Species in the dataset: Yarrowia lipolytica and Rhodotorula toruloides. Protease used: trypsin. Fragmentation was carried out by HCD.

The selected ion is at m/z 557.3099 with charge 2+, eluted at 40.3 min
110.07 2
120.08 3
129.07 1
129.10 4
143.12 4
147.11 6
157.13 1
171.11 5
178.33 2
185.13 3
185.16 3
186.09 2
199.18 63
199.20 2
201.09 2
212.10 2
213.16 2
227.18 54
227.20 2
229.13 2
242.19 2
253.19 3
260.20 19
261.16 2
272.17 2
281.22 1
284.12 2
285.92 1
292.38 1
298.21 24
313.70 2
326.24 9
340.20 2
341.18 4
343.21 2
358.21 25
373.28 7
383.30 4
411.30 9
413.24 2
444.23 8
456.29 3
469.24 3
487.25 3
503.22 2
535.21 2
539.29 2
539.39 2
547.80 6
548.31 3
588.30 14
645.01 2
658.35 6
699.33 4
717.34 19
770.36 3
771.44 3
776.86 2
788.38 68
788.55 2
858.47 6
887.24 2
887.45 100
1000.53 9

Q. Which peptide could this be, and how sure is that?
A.
* LLVAETEPNK [near certain]

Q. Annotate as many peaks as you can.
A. y1-H2O+ 129.10, internal VA-CO 143.12, y1+ 147.11, internal VA 171.11, internal LV-CO 185.16, a2+ 199.18, internal AE 201.09, internal PN 212.10, internal LV 213.16, b2+ 227.18, y2+ 261.16, b3+ 326.24, y3-H2O+ 340.20, y3-NH3+ 341.18, y3+ 358.21, internal LVAE 413.24, y8++ 444.23, y4-H2O+ 469.24, y4+ 487.25, precursor-H2O++ 548.31, y5+ 588.30, y6-H2O+ 699.33, y6+ 717.34, y7-H2O+ 770.36, y7+ 788.38, y8+ 887.45, y9+ 1000.53

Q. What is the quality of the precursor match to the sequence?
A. From the calculated m/z, 557.3111, an error of -2.2 ppm follows.